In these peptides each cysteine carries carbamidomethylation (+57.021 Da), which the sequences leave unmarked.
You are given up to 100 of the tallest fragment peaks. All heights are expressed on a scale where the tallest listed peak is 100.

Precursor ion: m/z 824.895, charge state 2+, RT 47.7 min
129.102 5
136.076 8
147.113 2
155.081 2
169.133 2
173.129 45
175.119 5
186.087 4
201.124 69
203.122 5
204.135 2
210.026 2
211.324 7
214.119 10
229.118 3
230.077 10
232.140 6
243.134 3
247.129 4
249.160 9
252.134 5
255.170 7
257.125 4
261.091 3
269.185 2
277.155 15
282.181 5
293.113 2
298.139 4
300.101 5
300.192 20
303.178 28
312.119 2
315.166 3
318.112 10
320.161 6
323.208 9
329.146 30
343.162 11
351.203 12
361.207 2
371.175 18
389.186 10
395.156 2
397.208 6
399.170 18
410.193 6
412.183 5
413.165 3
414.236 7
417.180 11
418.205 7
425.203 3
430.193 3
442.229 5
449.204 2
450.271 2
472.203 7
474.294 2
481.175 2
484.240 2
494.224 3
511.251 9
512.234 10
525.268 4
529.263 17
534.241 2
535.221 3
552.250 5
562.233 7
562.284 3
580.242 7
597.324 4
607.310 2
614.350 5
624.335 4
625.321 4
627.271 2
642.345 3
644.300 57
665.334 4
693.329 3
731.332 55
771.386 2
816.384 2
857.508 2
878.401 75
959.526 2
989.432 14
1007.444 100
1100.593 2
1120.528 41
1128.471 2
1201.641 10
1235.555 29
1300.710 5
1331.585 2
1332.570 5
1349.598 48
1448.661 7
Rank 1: SLVNDIEFSPEDAGR - 99%
Formula: C70H109N19O27
Share of listed intensity explained: 73%
Bond coverage: 12 of 14
Organism: Synechocystis sp.
Measured neutral mass: 1647.775 Da
Residues the ladder does not order: S1-L2, P10-E11
Peak annotations: y1 (175.119); y2 (232.140); y3 (303.178); y4 (418.205); y6 (644.300); y7 (731.332); y8 (878.401); y9 (1007.444); y10 (1120.528); y11 (1235.555); y12 (1349.598); y13 (1448.661); b2 (201.124); b3 (300.192); b4 (414.236); b5 (529.263); b6 (642.345); b7 (771.386); y6-NH3 (627.271); y9-H2O (989.432); y10-NH3 2+ (552.250); y12-H2O (1331.585); y12-NH3 (1332.570); b3-H2O (282.181); b4-NH3 (397.208); b5-H2O (511.251); b5-NH3 (512.234); b6-H2O (624.335); b6-NH3 (625.321); a2 (173.129); a6 (614.350); precursor-NH3 2+ (816.384); int VN (214.119); int DI (229.118); int ND (230.077); int IE (243.134); int VND (329.146); int NDI (343.162); int PEDA (413.165); int LVND (442.229); int NDIE (472.203)

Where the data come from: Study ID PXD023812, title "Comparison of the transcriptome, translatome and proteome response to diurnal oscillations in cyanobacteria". Sample origin: Synechocystis sp. PCC 6803 substr. GT-I. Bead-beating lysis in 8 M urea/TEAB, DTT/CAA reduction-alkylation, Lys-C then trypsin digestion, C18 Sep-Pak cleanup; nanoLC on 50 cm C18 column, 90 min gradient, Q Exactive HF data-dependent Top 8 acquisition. The sample: strain: PCC 6803 substrain GT-I; material: cells; medium: BG-11; setting: turbidostat photobioreactor, artificial day-night light regime, 7% CO2. Digestion of the proteins employed trypsin. Spectra were acquired by HCD fragmentation; the instrument was Q Exactive HF.